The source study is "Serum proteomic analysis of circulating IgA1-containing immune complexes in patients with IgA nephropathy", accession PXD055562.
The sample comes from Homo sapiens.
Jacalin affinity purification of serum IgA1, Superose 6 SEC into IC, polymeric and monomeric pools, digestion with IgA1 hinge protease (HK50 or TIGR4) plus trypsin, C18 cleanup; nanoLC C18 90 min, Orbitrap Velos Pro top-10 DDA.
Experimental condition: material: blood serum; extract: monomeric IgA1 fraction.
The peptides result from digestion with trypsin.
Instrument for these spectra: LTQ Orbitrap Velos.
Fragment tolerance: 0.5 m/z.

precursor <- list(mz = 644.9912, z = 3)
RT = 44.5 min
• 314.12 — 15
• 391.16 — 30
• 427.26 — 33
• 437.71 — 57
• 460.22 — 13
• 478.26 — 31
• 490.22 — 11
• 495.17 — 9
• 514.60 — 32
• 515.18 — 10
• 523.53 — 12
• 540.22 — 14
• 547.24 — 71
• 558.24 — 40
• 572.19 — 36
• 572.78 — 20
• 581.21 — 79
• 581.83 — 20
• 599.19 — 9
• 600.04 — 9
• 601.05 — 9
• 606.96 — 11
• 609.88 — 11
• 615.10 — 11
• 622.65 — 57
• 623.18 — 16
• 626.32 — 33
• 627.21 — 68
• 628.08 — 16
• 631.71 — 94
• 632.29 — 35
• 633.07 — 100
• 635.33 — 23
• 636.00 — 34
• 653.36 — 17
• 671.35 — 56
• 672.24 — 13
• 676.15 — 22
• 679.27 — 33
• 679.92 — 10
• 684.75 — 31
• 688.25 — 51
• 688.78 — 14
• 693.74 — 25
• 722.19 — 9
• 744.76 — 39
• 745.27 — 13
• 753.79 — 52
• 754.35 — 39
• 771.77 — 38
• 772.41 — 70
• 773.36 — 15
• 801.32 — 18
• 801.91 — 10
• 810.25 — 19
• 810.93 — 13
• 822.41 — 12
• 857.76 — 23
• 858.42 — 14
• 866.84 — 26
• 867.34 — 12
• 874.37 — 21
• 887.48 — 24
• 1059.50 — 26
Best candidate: SILIMLTDGDPTEGVTDR [99%]
Mods: none
Chemical formula: C81H137N21O31S
Matched intensity: 52%
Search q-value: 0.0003
Peptide ends: one end was not made by the enzyme
Peak assignments: b3 314.12; y3 391.16; b4 427.26; y8++ 437.71; y4 490.22; y9++ 495.17; y5 547.24; b5 558.24; y11++ 581.21; y12++ 631.71; b6-H2O 653.36; b6 671.35; b6 isotope 672.24; y6 676.15; b13-H2O++ 684.75; y13++ 688.25; b13++ 693.74; y14++ 753.79; b15++ 771.77; b7 772.41; b7 isotope 773.36; y15++ 810.25; b16++ 822.41; y16++ 866.84; y8 874.37; b8 887.48; b10 1059.50